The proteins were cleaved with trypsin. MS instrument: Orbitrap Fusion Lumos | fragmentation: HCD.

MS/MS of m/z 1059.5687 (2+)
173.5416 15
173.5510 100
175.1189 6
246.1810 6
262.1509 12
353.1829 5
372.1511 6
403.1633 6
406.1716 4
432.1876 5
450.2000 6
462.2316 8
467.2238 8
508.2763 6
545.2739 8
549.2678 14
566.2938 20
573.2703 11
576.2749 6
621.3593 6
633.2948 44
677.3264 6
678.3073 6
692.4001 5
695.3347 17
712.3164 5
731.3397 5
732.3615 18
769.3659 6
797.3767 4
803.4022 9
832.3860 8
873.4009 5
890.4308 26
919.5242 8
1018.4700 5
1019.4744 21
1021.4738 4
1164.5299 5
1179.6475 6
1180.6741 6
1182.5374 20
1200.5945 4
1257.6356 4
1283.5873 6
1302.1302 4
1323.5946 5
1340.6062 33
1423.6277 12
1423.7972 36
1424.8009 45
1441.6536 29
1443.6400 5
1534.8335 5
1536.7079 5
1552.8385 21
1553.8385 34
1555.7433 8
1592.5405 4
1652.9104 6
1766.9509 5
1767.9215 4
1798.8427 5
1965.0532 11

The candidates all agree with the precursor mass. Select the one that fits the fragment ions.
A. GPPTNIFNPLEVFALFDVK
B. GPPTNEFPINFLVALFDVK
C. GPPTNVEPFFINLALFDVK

C fits best. Matching b and y ions: 7 for A, 6 for B and 11 for C.

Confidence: 0.99
Fragment assignments:
246.1810 → y2
508.2763 → y4
621.3593 → y5
692.4001 → y6
919.5242 → y8
1423.7972 → y12
1552.8385 → y13
353.1829 → b4
467.2238 → b5
566.2938 → b6
695.3347 → b7
1534.8335 → y13-H2O
450.2000 → b5-NH3
549.2678 → b6-NH3
677.3264 → b7-H2O
678.3073 → b7-NH3
1424.8009 → y12 M+1
1553.8385 → y13 M+1